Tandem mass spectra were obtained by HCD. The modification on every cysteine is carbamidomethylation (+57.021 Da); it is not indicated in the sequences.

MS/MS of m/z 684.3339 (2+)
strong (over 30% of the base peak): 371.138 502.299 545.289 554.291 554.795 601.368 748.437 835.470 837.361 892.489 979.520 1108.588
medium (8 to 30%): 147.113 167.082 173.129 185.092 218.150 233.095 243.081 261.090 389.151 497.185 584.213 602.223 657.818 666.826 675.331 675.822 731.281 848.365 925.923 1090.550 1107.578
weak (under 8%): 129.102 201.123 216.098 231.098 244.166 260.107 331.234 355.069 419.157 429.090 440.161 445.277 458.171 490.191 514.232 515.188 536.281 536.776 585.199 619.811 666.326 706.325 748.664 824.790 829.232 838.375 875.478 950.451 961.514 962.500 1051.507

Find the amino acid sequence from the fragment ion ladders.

The neutral mass calculated from the precursor m/z 684.3339 and charge 2+ is 1366.653 Da.

y-ion ladder, read starting at the C-terminus, from H2O plus a proton (19.018):
y1 147.113: +128.095 = K
y2 218.150: +71.037 = A
y3 331.234: +113.084 = L/I
y4 445.277: +114.043 = N
y5 502.299: +57.022 = G
y6 601.368: +99.069 = V
y7 748.437: +147.069 = F
y8 835.470: +87.033 = S
y9 892.489: +57.019 = G
y10 979.520: +87.031 = S
y11 1107.578: +128.058 = Q
From the last y ion to the whole peptide (MH+): 260.08 = a gap that may be E + M (this step gives no order)

The b ions, taken from the N-terminus, build up from a proton (1.007):
b2 261.090: +260.083 = a gap that may be E + M (this step gives no order)
b3 389.151: +128.061 = Q

These singly charged ions give only part of the sequence: <gap 260.083>QSGSFVGNLAK. L = Leu or Ile.

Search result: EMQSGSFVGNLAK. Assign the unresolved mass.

260.083 Da is EM, whose residues add up to 260.083.
The peptide's calculated mass is 1366.655 Da.

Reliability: 0.99
Marked peaks: {"502.299": "y5", "979.520": "y10", "892.489": "y9", "371.138": "b3-H2O", "748.437": "y7", "545.289": "y11-H2O²⁺", "601.368": "y6", "1108.588": "y11 iso1", "554.795": "y11²⁺ iso1", "554.291": "y11²⁺", "835.470": "y8", "1107.578": "y11", "233.095": "a2", "243.081": "b2-H2O", "147.113": "y1", "218.150": "y2", "675.822": "precursor-NH3²⁺", "261.090": "b2", "389.151": "b3", "848.365": "b8-H2O", "675.331": "precursor-H2O²⁺", "602.223": "b6-H2O", "1090.550": "y11-NH3", "458.171": "b4-H2O", "260.107": "internal-MQ", "962.500": "y10-NH3", "201.123": "y2-NH3", "515.188": "b5-H2O", "619.811": "y12²⁺", "331.234": "y3", "129.102": "y1-H2O", "445.277": "y4", "961.514": "y10-H2O", "216.098": "internal-QS"}